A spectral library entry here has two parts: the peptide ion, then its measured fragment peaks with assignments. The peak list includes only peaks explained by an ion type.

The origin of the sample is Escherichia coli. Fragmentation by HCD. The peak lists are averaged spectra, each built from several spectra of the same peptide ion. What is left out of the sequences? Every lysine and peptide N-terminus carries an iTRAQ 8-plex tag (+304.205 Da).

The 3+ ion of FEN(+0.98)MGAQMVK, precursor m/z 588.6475
101.07 37 immonium Q
102.06 24 immonium E
104.05 46 immonium M
305.21 41 whole tag
451.32 100 y1+
452.28 10 b1+
550.38 44 y2+
581.32 18 b2+
681.43 15 y3+
696.35 31 b3+
827.39 10 b4+
884.41 21 b5+
955.45 11 b6+
Probability: 0.99

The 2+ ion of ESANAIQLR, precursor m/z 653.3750
101.07 14 immonium Q
158.09 23 y1-NH3+
175.12 92 y1+
271.18 9 y2-NH3+
305.21 13 whole tag
406.26 14 a1+
416.26 10 y3+
434.25 70 b1+
521.29 10 b2+
644.37 5 precursor-H2O++
706.36 13 b4+
714.43 5 y6+
777.41 31 b5+
785.46 5 y7+
872.50 50 y8+
890.48 14 b6+
1001.54 100 b7-NH3+
1018.54 5 b7+
Probability: 0.99

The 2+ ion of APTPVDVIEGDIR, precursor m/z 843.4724
158.09 4 y1-NH3+
169.13 6 internal PV-CO
171.11 4 internal PT-CO
175.12 26 y1+
197.13 4 internal PV
199.11 4 internal PT
271.18 4 y2-NH3+
288.21 96 y2+
305.21 18 whole tag
312.16 11 internal PVD
348.25 13 a1+
376.25 100 b1+
411.23 6 internal PVDV
460.26 11 y4+
524.31 3 internal PVDVI
574.35 5 b3+
609.33 3 internal PTPVDV
702.38 4 y6+
801.45 22 y7+
885.51 4 b6+
916.48 5 y8+
1112.61 14 y10+
1292.69 3 y12-H2O+
1293.69 4 y12-H2O+ 13C
1310.71 53 y12+
Probability: 0.99